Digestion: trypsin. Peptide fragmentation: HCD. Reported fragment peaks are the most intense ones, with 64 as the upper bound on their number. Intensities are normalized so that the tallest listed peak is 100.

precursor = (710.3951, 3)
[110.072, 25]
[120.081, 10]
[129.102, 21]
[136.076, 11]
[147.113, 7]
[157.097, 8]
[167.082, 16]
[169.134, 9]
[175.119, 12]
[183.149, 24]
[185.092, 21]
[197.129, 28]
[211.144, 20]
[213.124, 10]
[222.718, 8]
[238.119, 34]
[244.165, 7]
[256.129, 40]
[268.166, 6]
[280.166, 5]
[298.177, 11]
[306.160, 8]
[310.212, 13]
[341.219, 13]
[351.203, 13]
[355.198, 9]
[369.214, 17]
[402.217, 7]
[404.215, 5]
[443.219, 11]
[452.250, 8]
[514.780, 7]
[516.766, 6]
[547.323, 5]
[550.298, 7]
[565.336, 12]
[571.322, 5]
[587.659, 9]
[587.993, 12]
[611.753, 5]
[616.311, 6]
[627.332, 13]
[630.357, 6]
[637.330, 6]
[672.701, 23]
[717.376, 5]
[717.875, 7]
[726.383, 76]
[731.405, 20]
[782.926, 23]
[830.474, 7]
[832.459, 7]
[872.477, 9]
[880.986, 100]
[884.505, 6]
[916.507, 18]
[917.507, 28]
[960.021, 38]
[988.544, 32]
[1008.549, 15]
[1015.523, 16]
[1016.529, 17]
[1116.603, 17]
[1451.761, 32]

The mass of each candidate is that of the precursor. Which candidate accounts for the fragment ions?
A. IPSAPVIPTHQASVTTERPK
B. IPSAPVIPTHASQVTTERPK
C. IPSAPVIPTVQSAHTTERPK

IPSAPVIPTHQASVTTERPK, option A. The matched b and y ions number 22 for A, 19 for B and 17 for C.

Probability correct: 99%
Assignments: 147.113 [y_1] | 244.165 [y_2] | 630.357 [y_5] | 731.405 [y_6] | 830.474 [y_7] | 917.507 [y_8] | 988.544 [y_9] | 1116.603 [y_10] | 627.332 [y_11^2] | 1451.761 [y_13] | 726.383 [y_13^2] | 782.926 [y_14^2] | 832.459 [y_15^2] | 880.986 [y_16^2] | 916.507 [y_17^2] | 960.021 [y_18^2] | 1008.549 [y_19^2] | 672.701 [y_19^3] | 211.144 [b_2] | 298.177 [b_3] | 369.214 [b_4] | 565.336 [b_6] | 571.322 [b_11^2] | 129.102 [y_1-18] | 717.376 [y_13-18^2] | 717.875 [y_13-17^2] | 872.477 [y_16-17^2] | 280.166 [b_3-18] | 351.203 [b_4-18] | 547.323 [b_6-18] | 183.149 [a_2] | 341.219 [a_4] | 157.097 [internal PS-28] | 167.082 [internal PS-18] | 169.134 [internal PV-28] | 185.092 [internal PS] | 197.129 [internal PV] | 238.119 [internal PSA-18] | 256.129 [internal PSA] | 268.166 [internal APV] | 310.212 [internal PVI] | 355.198 [internal SAPV] | 452.250 [internal PSAPV] | 110.072 [immonium H]